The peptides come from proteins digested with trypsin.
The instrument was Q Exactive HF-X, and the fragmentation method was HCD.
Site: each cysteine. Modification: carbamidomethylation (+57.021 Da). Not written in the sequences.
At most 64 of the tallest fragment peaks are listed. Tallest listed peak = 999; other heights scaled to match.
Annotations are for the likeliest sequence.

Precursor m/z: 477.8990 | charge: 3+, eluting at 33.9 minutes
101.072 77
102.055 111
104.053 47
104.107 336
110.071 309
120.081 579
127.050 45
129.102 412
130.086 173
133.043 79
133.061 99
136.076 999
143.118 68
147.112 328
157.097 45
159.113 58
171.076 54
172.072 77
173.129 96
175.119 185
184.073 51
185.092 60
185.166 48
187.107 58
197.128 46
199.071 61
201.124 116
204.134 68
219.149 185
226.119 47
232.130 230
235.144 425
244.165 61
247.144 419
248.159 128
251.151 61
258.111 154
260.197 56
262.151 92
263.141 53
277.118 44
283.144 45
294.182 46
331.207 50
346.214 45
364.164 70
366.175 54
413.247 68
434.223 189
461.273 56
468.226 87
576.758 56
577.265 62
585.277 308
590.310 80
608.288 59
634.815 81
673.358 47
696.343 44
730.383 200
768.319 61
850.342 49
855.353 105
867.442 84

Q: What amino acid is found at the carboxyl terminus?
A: Arginine (R).

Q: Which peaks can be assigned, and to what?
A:
  175.119 y1
  331.207 y3
  673.358 y6
  730.383 y7
  867.442 y8
  434.223 y8^2
  585.277 y11^2
  634.815 y12^2
  263.141 b2
  413.247 y4-17
  576.758 y11-17^2
  855.353 b8-18
  235.144 a2
  102.055 immonium E
  104.053 immonium M
  110.071 immonium H
  136.076 immonium Y
  577.265 y11-17^2+i

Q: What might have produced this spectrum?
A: YVGNMHGNEVVGR 0.99

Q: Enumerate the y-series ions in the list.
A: y1, y3, y6, y7, y8, y11 and y12.

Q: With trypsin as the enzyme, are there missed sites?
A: No site was missed.